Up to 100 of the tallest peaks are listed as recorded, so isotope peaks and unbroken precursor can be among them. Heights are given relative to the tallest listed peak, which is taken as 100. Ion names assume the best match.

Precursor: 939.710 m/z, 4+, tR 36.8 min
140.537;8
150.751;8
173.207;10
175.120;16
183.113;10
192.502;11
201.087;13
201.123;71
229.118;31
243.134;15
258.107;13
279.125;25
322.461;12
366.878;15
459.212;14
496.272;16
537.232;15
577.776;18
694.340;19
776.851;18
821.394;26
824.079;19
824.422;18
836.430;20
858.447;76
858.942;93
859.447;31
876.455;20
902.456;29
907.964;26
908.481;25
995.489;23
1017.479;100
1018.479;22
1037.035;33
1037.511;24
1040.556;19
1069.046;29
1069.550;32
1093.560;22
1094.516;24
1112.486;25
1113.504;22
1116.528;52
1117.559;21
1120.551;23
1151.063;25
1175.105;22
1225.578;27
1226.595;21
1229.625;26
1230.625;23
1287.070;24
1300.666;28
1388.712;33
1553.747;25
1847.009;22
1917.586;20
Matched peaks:
175.120  y1
902.456  y7
1017.479  y8
1116.528  y9
1229.625  y10
1300.666  y11
694.340  y12^2+
858.447  y15^2+
907.964  y16^2+
229.118  b2
1112.486  b10
1225.578  b11
776.851  b14-18^2+
201.123  a2
858.942  y15^2+ M+1
859.447  y15^2+ M+2
1018.479  y8 M+1
1230.625  y10 M+1
Best match: EVAETSMHNLLETDIEQVSQLSALVDAQLDYHR at M+1, probability 45% / EVAETSMHNLLETDIEQ(+0.98)VSQLSALVDAQLDYHR, probability 35% / EVAETSMHNLLETDIEQVSQ(+0.98)LSALVDAQLDYHR, probability 5%
Source protein: Endophilin-A2 (SH3GL1, Q99961)

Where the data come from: Taxonomy: Homo sapiens. Sample conditions: strain: HEK293T; material: virus-like particles. Enzymatic digestion was performed using trypsin. MS/MS fragmentation: HCD.